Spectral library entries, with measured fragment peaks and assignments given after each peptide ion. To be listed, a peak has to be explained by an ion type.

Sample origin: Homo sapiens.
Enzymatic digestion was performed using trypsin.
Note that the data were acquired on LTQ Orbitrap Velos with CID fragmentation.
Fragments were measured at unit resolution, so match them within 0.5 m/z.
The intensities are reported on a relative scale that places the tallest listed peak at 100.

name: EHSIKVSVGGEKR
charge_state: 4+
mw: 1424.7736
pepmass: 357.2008
x: [175.06,245.19,249.04,303.25,323.29,366.82,387.38,416.35,449.22,480.41,489.20,546.28,547.33,577.35,645.45]
rel_int: [11,13,34,22,34,100,81,82,16,29,11,42,15,7,7]
ann: ["y1","y4²⁺ or y7³⁺","b2-H2O","y2","y6²⁺","y7²⁺","y11³⁺","y8²⁺","b4-H2O","y9²⁺","y4","y5","y5+i","b5-H2O","y6"]
Confidence: 99%